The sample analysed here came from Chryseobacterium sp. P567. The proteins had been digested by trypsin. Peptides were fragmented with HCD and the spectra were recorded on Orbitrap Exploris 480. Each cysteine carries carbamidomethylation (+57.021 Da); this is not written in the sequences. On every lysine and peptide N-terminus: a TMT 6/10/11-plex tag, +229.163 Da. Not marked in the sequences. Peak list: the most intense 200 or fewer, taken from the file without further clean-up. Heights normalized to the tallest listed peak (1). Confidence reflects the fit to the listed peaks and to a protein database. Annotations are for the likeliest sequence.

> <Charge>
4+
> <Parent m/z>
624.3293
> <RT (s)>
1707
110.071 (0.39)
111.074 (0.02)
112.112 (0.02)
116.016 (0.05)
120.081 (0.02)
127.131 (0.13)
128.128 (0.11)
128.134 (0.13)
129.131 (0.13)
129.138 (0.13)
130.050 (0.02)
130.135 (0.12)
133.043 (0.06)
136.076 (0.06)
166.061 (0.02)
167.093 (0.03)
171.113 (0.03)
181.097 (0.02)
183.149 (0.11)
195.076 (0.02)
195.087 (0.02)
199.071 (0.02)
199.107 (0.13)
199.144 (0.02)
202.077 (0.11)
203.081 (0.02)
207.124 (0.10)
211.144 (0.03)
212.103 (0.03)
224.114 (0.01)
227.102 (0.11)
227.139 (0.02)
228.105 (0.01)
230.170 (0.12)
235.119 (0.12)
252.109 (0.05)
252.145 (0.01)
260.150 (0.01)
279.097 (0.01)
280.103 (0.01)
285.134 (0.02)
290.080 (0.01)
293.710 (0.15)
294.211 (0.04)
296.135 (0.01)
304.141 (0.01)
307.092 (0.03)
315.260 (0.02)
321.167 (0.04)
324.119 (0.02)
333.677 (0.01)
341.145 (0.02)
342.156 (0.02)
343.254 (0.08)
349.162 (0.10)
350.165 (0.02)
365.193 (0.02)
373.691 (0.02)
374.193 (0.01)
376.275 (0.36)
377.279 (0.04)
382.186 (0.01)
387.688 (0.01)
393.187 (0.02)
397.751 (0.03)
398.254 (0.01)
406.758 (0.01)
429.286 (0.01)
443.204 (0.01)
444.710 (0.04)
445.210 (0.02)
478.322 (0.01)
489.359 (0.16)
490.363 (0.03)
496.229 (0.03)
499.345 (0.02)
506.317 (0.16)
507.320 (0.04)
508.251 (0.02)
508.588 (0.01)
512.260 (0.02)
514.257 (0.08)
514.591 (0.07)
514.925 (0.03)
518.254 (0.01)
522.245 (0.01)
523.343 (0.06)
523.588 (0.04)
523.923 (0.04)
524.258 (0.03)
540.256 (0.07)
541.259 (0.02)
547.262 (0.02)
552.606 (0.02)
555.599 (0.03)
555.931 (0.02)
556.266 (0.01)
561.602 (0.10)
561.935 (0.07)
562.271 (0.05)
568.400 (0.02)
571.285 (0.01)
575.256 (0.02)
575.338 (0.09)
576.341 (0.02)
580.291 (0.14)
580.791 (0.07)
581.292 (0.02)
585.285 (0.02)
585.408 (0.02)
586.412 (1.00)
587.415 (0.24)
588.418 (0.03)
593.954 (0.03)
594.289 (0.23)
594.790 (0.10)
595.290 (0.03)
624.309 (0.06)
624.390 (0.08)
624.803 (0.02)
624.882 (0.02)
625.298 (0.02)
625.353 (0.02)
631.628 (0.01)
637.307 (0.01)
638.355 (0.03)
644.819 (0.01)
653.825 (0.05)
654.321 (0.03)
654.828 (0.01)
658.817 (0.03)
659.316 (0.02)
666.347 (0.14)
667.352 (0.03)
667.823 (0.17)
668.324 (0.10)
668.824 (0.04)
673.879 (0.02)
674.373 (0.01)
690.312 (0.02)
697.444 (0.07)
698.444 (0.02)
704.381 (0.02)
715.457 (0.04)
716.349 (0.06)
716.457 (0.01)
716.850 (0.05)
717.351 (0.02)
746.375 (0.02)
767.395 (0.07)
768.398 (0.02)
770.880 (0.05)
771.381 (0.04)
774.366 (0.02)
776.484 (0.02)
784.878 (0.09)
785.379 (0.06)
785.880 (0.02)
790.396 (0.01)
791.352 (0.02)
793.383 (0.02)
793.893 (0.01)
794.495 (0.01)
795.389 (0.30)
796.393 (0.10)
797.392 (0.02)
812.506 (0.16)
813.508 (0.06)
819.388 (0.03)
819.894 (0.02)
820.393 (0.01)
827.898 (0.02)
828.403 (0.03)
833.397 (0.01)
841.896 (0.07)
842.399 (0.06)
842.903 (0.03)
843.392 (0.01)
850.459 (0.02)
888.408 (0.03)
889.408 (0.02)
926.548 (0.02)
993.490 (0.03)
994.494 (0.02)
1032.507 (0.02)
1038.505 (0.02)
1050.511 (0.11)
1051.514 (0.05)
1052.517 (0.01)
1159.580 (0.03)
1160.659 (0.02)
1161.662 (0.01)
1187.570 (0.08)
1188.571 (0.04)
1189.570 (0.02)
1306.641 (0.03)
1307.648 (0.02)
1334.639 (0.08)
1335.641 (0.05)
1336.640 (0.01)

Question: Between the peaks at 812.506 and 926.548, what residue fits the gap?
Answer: The interval measures 114.042 and matches asparagine (N), residue mass 114.043.

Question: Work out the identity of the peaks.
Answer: H immonium = 110.071, H immonium 13C = 111.074, F immonium = 120.081, reporter ion = 127.131, reporter ion = 128.128, reporter ion = 128.134, reporter ion = 129.131, reporter ion = 129.138, reporter ion = 130.135, C(cam) immonium = 133.043, Y immonium = 136.076, internal GH-CO = 167.093, internal PT-CO = 171.113, internal PT-H2O = 181.097, internal PL-CO = 183.149, internal GH = 195.087, internal PT = 199.107, internal PH-CO = 207.124, internal PL = 211.144, internal NP = 212.103, internal HN-CO = 224.114, internal EP = 227.102, internal EP 13C = 228.105, cleaved tag = 230.170, internal PH = 235.119, internal HN = 252.109, internal HF = 285.134, internal CE = 290.080, y3 2+ = 293.710, y3 2+ 13C = 294.211, internal TGH = 296.135, a1 = 315.260, internal NPE = 341.145, internal GHF = 342.156, b1 = 343.254, internal PHN = 349.162, internal PHN 13C = 350.165, y1 = 376.275, y1 13C = 377.279, internal HFP = 382.186, internal PTGH = 393.187, y5-H2O 2+ = 397.751, y5-H2O 2+ 13C = 398.254, y5 2+ = 406.758, internal TGHF = 443.204, a2 = 478.322, y2 = 489.359, y2 13C = 490.363, internal FPHN = 496.229, b2 = 506.317, b2 13C = 507.320, b11 3+ = 523.588, b11 3+ 13C = 523.923, b11 3+ 13C2 = 524.258, internal PTGHF = 540.256, internal PTGHF 13C = 541.259, b12 3+ = 561.602, b12 3+ 13C = 561.935, b12 3+ 13C2 = 562.271, y3-H2O = 568.400, internal PHNPE = 575.256, b8-H2O 2+ = 585.285, y3 = 586.412, y3 13C = 587.415, y3 13C2 = 588.418, b13 3+ = 593.954, b8 2+ = 594.289, b8 2+ 13C = 594.790, b8 2+ 13C2 = 595.290, internal PTGHFP = 637.307, a3 = 638.355, b9-H2O 2+ = 658.817, b9-H2O 2+ 13C = 659.316, b3 = 666.347, b3 13C = 667.352, b9 2+ = 667.823, b9 2+ 13C = 668.324, b9 2+ 13C2 = 668.824, y4-H2O = 697.444, y4-H2O 13C = 698.444, y4 = 715.457, b10 2+ = 716.349, y4 13C = 716.457, b10 2+ 13C = 716.850, b10 2+ 13C2 = 717.351, a4 = 767.395, a4 13C = 768.398, b11 2+ = 784.878, b11 2+ 13C = 785.379, b11 2+ 13C2 = 785.880, y5-H2O = 794.495, b4 = 795.389, b4 13C = 796.393, b4 13C2 = 797.392, y5 = 812.506, y5 13C = 813.508, b12 2+ = 841.896, b12 2+ 13C = 842.399, b12 2+ 13C2 = 842.903, y13 2+ = 850.459, y6 = 926.548, b6 = 993.490, b6 13C = 994.494, b7-H2O = 1032.507, b7 = 1050.511, b7 13C = 1051.514, b7 13C2 = 1052.517, a8 = 1159.580, y8 = 1160.659, y8 13C = 1161.662, b8 = 1187.570, b8 13C = 1188.571, b8 13C2 = 1189.570, a9 = 1306.641, a9 13C = 1307.648, b9 = 1334.639, b9 13C = 1335.641, b9 13C2 = 1336.640

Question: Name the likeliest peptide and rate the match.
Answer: {"LYCEPTGHFPHNPEPLK": "near certain"}